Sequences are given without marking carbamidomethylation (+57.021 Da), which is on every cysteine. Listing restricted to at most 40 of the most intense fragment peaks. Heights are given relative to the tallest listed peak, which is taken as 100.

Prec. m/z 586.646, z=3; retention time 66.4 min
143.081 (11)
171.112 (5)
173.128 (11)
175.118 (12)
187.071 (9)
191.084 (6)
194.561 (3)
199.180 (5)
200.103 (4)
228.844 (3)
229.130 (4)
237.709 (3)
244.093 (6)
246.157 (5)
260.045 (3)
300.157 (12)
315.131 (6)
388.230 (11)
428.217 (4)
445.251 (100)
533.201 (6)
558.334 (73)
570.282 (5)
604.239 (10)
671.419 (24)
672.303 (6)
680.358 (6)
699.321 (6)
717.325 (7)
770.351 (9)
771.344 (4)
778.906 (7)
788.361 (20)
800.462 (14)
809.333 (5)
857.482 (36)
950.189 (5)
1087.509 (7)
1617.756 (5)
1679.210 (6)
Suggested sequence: SMDQAALALGEIIGAAAR (secure, 99%)
Chemical formula: C74H128N22O25S
Calculated mass: 1756.9142 Da
Explained intensity: 82%
Observed mass: 1756.916 Da
Order not shown by the fragments: S1-A5
Peaks accounted for:
143.081,internal-AA
171.112,internal-LG
175.118,y1
187.071,internal-GE
191.084,a2
200.103,internal-QA
229.130,y2-NH3
244.093,internal-DQ
246.157,y2
300.157,internal-LGE
315.131,internal-DQA
388.230,y4
445.251,y5
533.201,b5
558.334,y6
604.239,b6
671.419,y7
717.325,b7
770.351,b8-H2O
788.361,b8
800.462,y8
857.482,y9
1087.509,b11

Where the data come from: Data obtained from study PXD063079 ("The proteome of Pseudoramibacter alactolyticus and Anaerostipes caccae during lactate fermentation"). Species listed for the study: Anaerostipes caccae and Pseudoramibacter alactolyticus. The sample: material: cells; time: mid-exponential phase. The digestion used trypsin. Instrument: Q Exactive, HCD.